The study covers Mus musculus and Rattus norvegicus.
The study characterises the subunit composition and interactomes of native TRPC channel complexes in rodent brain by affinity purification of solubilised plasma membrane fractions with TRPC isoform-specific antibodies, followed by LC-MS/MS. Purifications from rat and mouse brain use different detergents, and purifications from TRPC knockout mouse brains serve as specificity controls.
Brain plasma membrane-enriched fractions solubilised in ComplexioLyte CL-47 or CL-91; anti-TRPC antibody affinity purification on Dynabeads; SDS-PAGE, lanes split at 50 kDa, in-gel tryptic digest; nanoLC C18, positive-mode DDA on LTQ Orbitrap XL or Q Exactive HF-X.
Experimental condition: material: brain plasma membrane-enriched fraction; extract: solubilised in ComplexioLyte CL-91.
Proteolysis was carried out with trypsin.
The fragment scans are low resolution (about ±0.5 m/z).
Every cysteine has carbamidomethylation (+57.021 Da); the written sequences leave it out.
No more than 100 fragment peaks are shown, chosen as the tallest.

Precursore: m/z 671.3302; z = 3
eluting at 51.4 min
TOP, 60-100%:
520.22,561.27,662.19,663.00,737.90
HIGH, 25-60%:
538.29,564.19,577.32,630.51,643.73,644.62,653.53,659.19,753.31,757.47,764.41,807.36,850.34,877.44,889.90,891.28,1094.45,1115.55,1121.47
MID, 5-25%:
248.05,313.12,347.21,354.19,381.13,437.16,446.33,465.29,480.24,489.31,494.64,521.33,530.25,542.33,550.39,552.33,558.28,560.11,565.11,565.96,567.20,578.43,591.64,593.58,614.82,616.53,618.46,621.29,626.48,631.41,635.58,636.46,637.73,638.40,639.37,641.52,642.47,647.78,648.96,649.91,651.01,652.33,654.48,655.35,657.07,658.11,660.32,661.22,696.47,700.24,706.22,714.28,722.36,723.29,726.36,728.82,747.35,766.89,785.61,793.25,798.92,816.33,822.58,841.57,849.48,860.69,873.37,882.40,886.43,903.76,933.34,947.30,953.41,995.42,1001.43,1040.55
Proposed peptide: PGGTPGAPAGQPAAEGESVFSK
ID confidence: almost certain, 99%
Modified residues: none
Calculated monoisotopic mass: 2010.9647 Da
Mass error: +2.0 ppm
Intensity explained: 43%
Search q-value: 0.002
Protein: Protein bassoon (Bsn, O88778)
Position in protein: 3889-3910
Protein's organism: Rattus norvegicus
Observed mass: 2010.969 Da
Order not shown by the fragments: P1-T4, P5-A7, P8-A9, G10-Q11
Fragment matches: 313.12 is b4+; 381.13 is y3+; 446.33 is b11++; 480.24 is y4+; 494.64 is b12++; 520.22 is b7-H2O+; 521.33 is b7-H2O+ M+1; 530.25 is b13++; 538.29 is b7+; 552.33 is y11-H2O++; 561.27 is y11++; 567.20 is y5+; 630.51 is b15++; 653.53 is y13++; 696.47 is y6+; 706.22 is b9+; 714.28 is b17-H2O++; 723.29 is b17++; 737.90 is y15++; 753.31 is y7+; 766.89 is b18++; 807.36 is b19-H2O++; 816.33 is b19++; 850.34 is y18++; 882.40 is y8+; 889.90 is b20++; 891.28 is b11+; 933.34 is b21++; 953.41 is y9+; 1121.47 is y11+